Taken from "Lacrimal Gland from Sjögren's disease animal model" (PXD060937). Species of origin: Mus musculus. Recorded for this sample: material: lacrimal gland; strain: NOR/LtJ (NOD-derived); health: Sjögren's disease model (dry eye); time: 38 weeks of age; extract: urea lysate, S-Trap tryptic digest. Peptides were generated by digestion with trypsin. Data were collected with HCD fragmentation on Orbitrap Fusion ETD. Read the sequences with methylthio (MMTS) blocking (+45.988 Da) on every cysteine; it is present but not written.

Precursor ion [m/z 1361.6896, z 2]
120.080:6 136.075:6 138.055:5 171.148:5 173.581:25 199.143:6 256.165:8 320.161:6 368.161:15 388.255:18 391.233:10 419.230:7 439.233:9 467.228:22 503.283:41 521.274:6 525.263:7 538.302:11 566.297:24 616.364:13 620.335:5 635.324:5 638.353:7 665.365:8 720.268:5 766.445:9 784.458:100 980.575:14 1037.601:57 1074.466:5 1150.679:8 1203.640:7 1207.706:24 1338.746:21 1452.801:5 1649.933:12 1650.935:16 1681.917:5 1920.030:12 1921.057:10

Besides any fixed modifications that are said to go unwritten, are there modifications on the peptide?
The answer is yes: deamidation on N23.

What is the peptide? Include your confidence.
VVGYFVSGCDPTIMGIGPVPAIN[+0.9840]GALK, probability 99%

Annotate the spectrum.
120.080 is immonium F, 136.075 is immonium Y, 171.148 is a2, 199.143 is b2, 256.165 is b3, 320.161 is int(VGY), 368.161 is int(GYF), 388.255 is y4, 391.233 is a4, 419.230 is b4, 467.228 is int(VGYF), 503.283 is y5, 525.263 is int(PAIN[+0.9840]GA), 538.302 is a5, 566.297 is b5, 616.364 is y6, 665.365 is b6, 784.458 is y8, 980.575 is y10, 1037.601 is y11, 1150.679 is y12, 1207.706 is y13, 1338.746 is y14, 1649.933 is y17, 1650.935 is y17+i

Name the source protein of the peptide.
3-ketoacyl-CoA thiolase, mitochondrial (Acaa2, Q8BWT1), residues 279 to 305.